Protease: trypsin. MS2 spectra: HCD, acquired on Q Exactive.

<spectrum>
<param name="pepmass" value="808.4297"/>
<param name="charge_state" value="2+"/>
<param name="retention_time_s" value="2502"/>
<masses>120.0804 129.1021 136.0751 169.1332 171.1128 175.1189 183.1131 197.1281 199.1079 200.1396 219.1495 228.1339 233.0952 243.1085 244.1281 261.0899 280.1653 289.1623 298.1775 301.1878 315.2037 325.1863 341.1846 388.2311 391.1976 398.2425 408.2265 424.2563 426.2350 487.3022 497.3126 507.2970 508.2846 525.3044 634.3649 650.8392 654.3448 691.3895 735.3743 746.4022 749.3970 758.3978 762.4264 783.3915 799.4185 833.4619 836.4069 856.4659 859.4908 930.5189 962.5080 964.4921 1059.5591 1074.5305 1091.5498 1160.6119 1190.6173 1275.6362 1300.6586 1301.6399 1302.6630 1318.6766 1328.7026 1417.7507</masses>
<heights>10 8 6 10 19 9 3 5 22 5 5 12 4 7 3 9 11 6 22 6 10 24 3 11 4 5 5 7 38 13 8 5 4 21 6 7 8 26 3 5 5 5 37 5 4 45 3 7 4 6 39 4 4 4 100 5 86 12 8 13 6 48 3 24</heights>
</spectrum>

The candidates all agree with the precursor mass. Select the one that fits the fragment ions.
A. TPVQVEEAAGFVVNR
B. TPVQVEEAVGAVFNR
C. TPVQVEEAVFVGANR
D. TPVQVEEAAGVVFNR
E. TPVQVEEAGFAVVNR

A fits best. Matched b and y ions by option: 19 for A, 15 for B, 15 for C, 17 for D and 17 for E.

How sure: near certain, 99%
Ions assigned:
120.08: imm. F
169.13: internal-PV-CO
171.11: a2
175.12: y1
197.13: internal-PV
199.11: b2
200.14: internal-VQ-CO
228.13: internal-VQ
280.17: b3-H2O
289.16: y2
298.18: b3
325.19: internal-PVQ
388.23: y3
398.24: a4
408.23: b4-H2O
424.26: internal-PVQV
426.24: b4
487.30: y4
497.31: a5
507.30: b5-H2O
525.30: b5
634.36: y5
650.84: y12-H2O^2
654.34: b6
691.39: y6
762.43: y7
783.39: b7
799.42: parent-H2O^2
833.46: y8
962.51: y9
1074.53: y10-NH3
1091.55: y10
1190.62: y11
1300.66: y12-H2O
1301.64: y12-NH3
1318.68: y12
1417.75: y13